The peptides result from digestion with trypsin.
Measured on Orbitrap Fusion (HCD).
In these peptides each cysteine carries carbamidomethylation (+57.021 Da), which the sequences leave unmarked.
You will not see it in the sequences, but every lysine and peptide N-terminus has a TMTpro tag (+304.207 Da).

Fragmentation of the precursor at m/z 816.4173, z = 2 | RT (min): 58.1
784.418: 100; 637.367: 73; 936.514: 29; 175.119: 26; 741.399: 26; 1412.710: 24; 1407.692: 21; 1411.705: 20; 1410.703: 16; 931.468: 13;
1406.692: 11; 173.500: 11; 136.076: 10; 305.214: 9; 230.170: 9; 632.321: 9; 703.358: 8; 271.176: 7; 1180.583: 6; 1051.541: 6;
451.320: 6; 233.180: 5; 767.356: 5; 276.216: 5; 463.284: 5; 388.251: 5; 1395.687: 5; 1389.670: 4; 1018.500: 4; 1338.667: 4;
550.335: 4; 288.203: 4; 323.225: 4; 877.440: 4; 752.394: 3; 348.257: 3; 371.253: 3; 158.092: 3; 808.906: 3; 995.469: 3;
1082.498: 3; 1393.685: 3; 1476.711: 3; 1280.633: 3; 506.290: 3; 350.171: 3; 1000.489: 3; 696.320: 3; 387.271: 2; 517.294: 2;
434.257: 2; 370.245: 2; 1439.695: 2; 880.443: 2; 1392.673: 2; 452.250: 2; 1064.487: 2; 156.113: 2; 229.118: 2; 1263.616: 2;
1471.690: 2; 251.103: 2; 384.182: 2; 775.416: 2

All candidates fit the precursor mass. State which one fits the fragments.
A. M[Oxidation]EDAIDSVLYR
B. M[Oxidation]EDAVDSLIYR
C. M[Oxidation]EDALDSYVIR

C, M[Oxidation]EDALDSYVIR. The matched b and y ions number 13 for A, 7 for B and 15 for C.

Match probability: 99%
Marked peaks: 136.076 [imm. Y], 158.092 [y1-NH3], 175.119 [y1], 271.176 [y2-NH3], 288.203 [y2], 305.214 [whole tag], 350.171 [int. SYV], 370.245 [y3-NH3], 387.271 [y3], 452.250 [b1], 517.294 [b2-CH4SO], 550.335 [y4], 632.321 [b3-CH4SO], 637.367 [y5], 696.320 [b3], 703.358 [b4-CH4SO], 752.394 [y6], 767.356 [b4], 784.418 [precursor-CH4SO++], 880.443 [b5], 931.468 [b6-CH4SO], 936.514 [y8], 995.469 [b6], 1018.500 [b7-CH4SO], 1051.541 [y9], 1064.487 [b7-H2O], 1082.498 [b7], 1180.583 [y10], 1280.633 [b9-CH4SO], 1439.695 [b10-H2O]